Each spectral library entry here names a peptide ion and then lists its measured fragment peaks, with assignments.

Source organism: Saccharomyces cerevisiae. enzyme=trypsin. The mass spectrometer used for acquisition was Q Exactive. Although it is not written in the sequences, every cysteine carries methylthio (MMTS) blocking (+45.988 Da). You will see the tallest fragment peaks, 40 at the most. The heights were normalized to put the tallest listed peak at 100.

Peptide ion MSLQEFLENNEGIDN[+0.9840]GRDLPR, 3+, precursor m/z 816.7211
173.1280 41 int(SL-CO)
175.1189 12 y1
191.0847 14 a2
201.0682 18 b2-H2O
201.1233 19 int(SL)
219.0792 35 b2
242.1491 44 int(LQ)
256.1294 13
258.1081 17 int(QE)
272.1711 14 y2
314.1526 50 b3-H2O
332.1629 13 b3
349.1913 16
357.2086 17 y6 2+
385.2553 52 y3
414.7222 12 y7 2+
557.2846 19 y10 2+
571.2518 12 b5-H2O
589.2679 13 b5
713.4060 100 y6
735.8495 37 y13 2+
761.9133 12
800.3721 58 y14 2+
810.4232 58 y7-H2O
828.4318 56 y7
830.4219 12
856.9089 61 y15 2+
927.4759 15
930.4495 58 y16 2+
930.9435 79 y16 2+ isotope
978.4708 14 b8
986.4621 14 y17-NH3 2+
994.9625 68 y17 2+
1050.4745 20 y18-NH3 2+
1051.5040 17
1059.0033 17 y18 2+
1059.4949 40
1069.5470 21
1160.0632 13
1391.6744 12
Estimated confidence: 99%

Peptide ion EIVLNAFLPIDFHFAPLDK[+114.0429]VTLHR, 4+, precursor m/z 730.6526
213.1585 14 int(IV)
215.1381 100 a2
219.1124 17 int(AF)
225.1222 11 b2-H2O
228.1334 25 int(LN)
233.1638 18
243.1329 63 b2
283.1429 14
285.1332 11 int(FH)
299.1700 21 int(LNA)
312.1771 13 y2
324.1902 24 b3-H2O
326.1692 19 int(PID)
333.1544 47 int(NAF)
342.2007 32 b3
401.2160 17
429.2073 12
446.2379 12 int(LNAF)
526.3068 32 y4
575.3489 52
596.8398 14 y9 2+
610.2934 21 int(PIDFH)
613.3427 26
625.3767 20 y5
674.0302 19 y16 3+
688.4327 60
757.3655 21 int(PIDFHF)
774.4236 10 y12 2+
774.9230 13 y12 2+ isotope
828.4012 33
847.9517 14 y13 2+
867.5137 21 y6
1002.5877 16
1010.5367 79 y16 2+
1041.6184 23
1067.0807 11 y17 2+
1140.6097 14 y18 2+
1192.6752 67 y9
1263.7100 40 y10
1410.7759 36 y11
Estimated confidence: 90%

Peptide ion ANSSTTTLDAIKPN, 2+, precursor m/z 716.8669
116.0701 6
129.1018 50
141.0649 5
147.1119 5
158.9641 9
169.0597 10 b2-NH3
175.1193 5
185.0891 5
186.0871 32 b2
187.1433 5
202.0813 8 int(NS)
228.0974 5
230.1125 100 y2
242.1865 10 int(IK)
255.1066 6 b3-H2O
273.1185 8 b3
300.1541 21 int(LDA)
303.2133 8
324.1271 6
358.2083 58 y3
401.2025 10 int(TLDA)
425.1760 9
542.3246 7 y5
627.2620 6
657.3474 10 y6
658.3508 16
741.3400 8
770.4412 7 y7
871.4811 8 y8
1073.5726 7 y10
Estimated confidence: 99%